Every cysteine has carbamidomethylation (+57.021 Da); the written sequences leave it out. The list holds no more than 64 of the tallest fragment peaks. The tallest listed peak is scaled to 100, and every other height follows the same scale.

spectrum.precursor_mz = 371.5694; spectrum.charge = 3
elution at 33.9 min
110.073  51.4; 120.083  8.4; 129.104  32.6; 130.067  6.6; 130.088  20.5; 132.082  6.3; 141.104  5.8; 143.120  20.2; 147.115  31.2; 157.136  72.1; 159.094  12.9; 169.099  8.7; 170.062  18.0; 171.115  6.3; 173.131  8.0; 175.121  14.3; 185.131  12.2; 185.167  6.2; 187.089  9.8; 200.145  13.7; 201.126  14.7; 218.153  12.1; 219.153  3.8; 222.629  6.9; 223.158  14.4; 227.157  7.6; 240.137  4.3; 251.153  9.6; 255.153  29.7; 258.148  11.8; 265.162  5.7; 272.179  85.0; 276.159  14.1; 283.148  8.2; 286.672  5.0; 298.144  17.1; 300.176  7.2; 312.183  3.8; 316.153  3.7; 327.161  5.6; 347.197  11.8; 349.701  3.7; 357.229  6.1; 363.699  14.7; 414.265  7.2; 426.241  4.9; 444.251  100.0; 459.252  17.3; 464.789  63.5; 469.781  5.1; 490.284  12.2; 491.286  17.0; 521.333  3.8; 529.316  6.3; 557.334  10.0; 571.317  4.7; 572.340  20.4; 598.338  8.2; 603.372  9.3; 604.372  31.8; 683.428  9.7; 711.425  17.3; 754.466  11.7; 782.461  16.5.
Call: AITVRPGSLAK - secure
Modifications: none | Calculated monoisotopic mass: 1111.6713 Da | Matched intensity: 33% | Bonds covered: 6 of 10 | Protein: Pyruvate carboxylase (RAK27_16805, A0AAW9K6R5) | Position in protein: 936-946 | Observed mass: 1111.686 Da | Order not fixed by the main ion series: V4-S8
Fragment ions: 129.104 -> y1-H2O; 130.088 -> y1-NH3; 147.115 -> y1; 157.136 -> a2; 185.131 -> b2; 201.126 -> y2-NH3; 218.153 -> y2; 240.137 -> int GSL-H2O; 258.148 -> int GSL; 357.229 -> int TVR; 414.265 -> y8^2; 426.241 -> int PGSLA; 464.789 -> y9^2; 521.333 -> y10^2; 711.425 -> y7-NH3; 754.466 -> a8; 782.461 -> b8

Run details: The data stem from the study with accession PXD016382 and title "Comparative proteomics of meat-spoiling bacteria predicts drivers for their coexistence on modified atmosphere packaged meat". The sample: material: bacterial cells; medium: meat simulation medium; time: exponential growth phase. The proteins had been digested by trypsin. These are HCD spectra acquired on Q Exactive HF-X.